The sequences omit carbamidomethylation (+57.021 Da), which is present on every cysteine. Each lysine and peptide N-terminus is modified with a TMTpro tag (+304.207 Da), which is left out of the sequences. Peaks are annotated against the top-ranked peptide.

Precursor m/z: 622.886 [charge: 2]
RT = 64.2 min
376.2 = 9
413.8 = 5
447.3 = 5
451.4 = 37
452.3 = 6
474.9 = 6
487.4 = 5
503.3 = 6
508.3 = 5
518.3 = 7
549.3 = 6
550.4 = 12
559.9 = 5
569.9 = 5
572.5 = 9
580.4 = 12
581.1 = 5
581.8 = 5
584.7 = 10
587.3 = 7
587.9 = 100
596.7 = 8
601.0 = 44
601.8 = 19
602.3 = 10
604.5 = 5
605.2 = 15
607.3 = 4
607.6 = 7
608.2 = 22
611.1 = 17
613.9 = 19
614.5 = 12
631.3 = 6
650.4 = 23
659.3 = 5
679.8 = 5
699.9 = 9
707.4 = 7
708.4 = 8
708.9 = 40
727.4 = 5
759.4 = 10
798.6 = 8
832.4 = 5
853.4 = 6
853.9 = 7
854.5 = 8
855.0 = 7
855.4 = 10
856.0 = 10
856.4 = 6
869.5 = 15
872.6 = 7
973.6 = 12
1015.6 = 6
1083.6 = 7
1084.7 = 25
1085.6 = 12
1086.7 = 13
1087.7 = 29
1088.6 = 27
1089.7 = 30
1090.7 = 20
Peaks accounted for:
727.4 → y7
798.6 → y8 +A
869.5 → y9 +A
376.2 → b1 +A
447.3 → b2 +A
518.3 → b3 +A
631.3 → b4 +L
759.4 → b6 +GA
872.6 → b7 +I
973.6 → b8 +T
854.5 → b7-H2O
613.9 → p-H2O^2+
Ranking:
1. AAALGAITPR (prob. 0.90)
Intensity explained: 13%; Bond coverage: 7 of 9; Protein match: Exoenzymes regulatory protein AepA in lipid-linked oligosaccharide synthesis cluster (KY5_1166c, A0A291Q3Y6); Residues: 199-208; Organism: Streptomyces formicae; Observed mass: 1243.757 Da

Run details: Species sampled: Streptomyces formicae. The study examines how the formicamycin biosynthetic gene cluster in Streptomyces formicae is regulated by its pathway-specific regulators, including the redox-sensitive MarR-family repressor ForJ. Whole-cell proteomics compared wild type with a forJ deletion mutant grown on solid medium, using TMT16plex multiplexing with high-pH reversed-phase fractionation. Sample details: material: whole-cell biomass; medium: SFM agar; time: 5 days growth. Proteolysis: trypsin. The peptide ions were fragmented by CID; the mass spectrometer was Orbitrap Eclipse. MS2 resolution: low (0.5 m/z tolerance).